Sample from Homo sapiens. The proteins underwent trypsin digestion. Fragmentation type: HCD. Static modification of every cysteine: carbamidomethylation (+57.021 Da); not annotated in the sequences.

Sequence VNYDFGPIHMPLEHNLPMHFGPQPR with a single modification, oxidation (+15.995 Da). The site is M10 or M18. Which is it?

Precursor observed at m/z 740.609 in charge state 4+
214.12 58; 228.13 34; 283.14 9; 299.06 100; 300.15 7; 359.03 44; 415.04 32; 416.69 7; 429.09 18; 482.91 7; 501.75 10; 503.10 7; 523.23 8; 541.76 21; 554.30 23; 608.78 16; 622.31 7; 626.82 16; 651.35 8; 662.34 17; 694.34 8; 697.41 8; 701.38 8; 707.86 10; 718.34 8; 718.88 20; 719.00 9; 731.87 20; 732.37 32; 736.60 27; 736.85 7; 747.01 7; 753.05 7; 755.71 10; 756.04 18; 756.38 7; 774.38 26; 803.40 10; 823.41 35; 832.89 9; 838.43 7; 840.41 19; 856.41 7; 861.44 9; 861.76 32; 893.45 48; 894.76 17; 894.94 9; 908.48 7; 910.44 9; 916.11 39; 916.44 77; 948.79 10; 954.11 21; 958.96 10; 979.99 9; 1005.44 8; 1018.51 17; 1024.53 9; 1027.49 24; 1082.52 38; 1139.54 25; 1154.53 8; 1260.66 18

y9^2 at 541.76, y15^2 at 893.45 and y9 at 1082.52 can be matched with the modification on M18, but not with it on M10. The modification is assigned to M18: VNYDFGPIHMPLEHNLPM(ox)HFGPQPR.

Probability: 0.99
Fragment annotation: {"214.12": "b2", "283.14": "int(GPQ)", "482.91": "y12^3", "541.76": "y9^2", "554.30": "y5", "701.38": "y6", "774.38": "y20^3", "823.41": "y21^3", "838.43": "y7", "861.44": "y15-CH4SO^2", "861.76": "y22^3", "893.45": "y15^2", "916.11": "y23^3", "916.44": "y23^3+i", "954.11": "y24^3", "958.96": "y16^2", "1018.51": "y17-H2O^2", "1027.49": "y17^2", "1082.52": "y9"}